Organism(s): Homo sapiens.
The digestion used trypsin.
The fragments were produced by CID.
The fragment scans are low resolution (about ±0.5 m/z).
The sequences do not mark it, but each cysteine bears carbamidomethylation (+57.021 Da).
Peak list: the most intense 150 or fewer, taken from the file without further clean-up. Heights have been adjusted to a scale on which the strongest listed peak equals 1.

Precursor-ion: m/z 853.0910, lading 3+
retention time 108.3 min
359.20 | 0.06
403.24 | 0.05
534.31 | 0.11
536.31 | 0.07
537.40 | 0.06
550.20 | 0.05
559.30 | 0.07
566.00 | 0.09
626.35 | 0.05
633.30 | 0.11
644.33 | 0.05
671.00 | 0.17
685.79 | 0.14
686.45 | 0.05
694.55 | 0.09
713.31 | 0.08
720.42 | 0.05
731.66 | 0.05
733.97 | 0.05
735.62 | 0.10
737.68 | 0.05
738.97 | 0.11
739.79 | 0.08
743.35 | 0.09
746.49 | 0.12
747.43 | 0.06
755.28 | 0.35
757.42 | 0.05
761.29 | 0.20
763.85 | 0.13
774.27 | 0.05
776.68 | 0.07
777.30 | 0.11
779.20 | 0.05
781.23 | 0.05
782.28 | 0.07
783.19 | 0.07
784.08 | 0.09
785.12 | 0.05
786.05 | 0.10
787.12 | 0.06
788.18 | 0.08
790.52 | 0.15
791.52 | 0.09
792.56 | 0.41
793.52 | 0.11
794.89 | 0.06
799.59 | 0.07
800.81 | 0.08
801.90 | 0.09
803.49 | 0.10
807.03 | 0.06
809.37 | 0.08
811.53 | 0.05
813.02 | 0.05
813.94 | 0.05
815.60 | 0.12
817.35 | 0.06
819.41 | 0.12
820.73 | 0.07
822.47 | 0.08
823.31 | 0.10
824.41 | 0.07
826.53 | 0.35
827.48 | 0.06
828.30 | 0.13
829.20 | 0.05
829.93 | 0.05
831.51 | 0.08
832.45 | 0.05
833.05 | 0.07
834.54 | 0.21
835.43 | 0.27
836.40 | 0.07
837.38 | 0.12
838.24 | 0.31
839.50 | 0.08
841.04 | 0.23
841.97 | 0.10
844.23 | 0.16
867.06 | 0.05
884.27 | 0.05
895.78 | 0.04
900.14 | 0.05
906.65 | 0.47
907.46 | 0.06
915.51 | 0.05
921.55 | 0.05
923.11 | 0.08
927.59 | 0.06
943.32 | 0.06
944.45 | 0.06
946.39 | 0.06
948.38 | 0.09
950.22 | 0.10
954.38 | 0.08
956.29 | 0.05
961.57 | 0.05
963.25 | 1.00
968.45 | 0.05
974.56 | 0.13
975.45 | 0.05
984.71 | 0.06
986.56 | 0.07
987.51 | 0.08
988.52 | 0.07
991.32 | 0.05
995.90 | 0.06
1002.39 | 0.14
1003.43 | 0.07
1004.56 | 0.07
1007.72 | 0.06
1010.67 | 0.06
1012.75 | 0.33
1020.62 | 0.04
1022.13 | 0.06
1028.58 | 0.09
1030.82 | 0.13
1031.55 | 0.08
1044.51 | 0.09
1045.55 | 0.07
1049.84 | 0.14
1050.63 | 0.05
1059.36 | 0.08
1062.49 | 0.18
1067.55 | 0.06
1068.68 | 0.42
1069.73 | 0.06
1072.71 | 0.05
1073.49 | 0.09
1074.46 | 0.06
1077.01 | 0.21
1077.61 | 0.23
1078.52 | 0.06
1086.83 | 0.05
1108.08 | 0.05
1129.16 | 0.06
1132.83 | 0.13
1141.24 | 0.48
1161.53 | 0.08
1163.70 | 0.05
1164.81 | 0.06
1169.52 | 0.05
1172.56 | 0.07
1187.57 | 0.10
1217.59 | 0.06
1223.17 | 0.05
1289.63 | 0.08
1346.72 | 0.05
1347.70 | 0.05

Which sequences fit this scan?
- IYQEVIDLGGEPIKSSDYFGNGR - 99%

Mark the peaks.
mz,ion
963.25,y18^2
1141.24,y21^2
906.65,y17^2
792.56,y15^2
1012.75,y19^2
1077.01,y20^2
761.29,y21^3
671.00,y12^2
1002.39,y9
974.56,b8
828.30,y7
763.85,y14^2
815.60,y22^3
746.49,b6
633.30,b5
534.31,b4
735.62,y13^2
923.11,b17^2
713.31,y6
1031.55,b9
1003.43,y9+i
1217.59,b11
747.43,b6+i
829.20,y7+i
550.20,y5
403.24,y4
975.45,b8+i
915.51,y8

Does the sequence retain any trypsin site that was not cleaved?
Yes, 1; the enzyme did not cut after K14.